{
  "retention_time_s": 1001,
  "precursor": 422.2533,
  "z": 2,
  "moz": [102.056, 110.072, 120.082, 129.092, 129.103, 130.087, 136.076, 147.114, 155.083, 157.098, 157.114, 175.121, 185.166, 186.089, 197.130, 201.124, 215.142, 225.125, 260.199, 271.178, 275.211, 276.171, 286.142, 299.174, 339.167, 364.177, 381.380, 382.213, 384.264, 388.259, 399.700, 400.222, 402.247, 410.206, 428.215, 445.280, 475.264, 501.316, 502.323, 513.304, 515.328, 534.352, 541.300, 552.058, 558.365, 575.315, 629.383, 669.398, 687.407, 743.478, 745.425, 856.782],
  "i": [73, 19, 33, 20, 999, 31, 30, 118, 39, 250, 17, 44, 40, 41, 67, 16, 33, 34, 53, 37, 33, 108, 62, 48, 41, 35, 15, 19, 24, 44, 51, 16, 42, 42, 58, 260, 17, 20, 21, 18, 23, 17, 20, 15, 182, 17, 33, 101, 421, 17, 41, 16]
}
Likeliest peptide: GVELGGAIK (very high)
Molecular formula: C37H66N10O12; Calculated mass: 842.4862 Da; Precursor error: +7.0 ppm; Explained intensity: 69%; Backbone bonds with an ion: 6 of 8; Neutral mass: 842.492 Da
Peak annotations: 147.114 y1, 260.199 y2, 388.259 y4, 445.280 y5, 558.365 y6, 687.407 y7, 157.098 b2, 286.142 b3, 130.087 y1-NH3, 669.398 y7-H2O, 129.103 a2, 186.089 internal-GGA, 299.174 internal-LGGA, 102.056 imm E

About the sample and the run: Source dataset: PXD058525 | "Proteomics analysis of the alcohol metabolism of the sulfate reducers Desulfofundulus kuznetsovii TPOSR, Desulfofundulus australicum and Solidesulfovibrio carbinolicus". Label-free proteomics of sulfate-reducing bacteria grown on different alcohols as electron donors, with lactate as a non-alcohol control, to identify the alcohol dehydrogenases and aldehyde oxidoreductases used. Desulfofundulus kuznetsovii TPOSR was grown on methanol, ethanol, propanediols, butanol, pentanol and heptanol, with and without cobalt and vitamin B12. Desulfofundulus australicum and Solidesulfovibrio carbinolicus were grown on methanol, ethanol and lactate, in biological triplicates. The sample: material: cells; genotype: wild type; treatment: electron donor: ethanol; dose: 20 mM; medium: sulfate basal medium with cobalt and vitamin B12; time: mid-exponential phase. The enzyme used for digestion was trypsin. The fragmentation method was HCD, and the measurements were made on Orbitrap Exploris 480.